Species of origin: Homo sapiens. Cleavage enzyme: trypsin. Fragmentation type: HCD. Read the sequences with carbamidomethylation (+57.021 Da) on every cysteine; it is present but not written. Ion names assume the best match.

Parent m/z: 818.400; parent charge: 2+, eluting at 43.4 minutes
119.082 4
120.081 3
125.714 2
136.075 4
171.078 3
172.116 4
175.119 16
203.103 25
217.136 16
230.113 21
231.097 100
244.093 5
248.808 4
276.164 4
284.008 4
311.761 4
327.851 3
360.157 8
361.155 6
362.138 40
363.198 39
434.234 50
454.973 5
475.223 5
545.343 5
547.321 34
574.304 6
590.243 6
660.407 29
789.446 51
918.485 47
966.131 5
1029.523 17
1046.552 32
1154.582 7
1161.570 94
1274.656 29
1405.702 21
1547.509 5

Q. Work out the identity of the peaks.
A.
b2	231.097
y10	1161.570
y7	789.446
y4	434.234
y8	918.485
b3	362.138
y3	363.198
y5	547.321
y9	1046.552
y6	660.407
y11	1274.656
a2	203.103
y12	1405.702
y9-NH3	1029.523
y1	175.119
MLD internal	360.157
b5	590.243
DQ internal	244.093
b4	475.223
y2	276.164

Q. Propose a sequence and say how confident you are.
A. TQ(+0.98)MLDQEELLASTR (near certain, 99%)

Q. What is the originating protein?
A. Kinesin-1 heavy chain (KIF5B, P33176), residues 451 to 464.

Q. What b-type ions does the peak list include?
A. b2, b3, b4 and b5.

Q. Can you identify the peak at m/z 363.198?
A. The ion y3 accounts for m/z 363.198: the last 3 residues (STR), charge 1+.

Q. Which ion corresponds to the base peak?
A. The peak at m/z 231.097 is b2: the first 2 residues (TQ), charge 1+.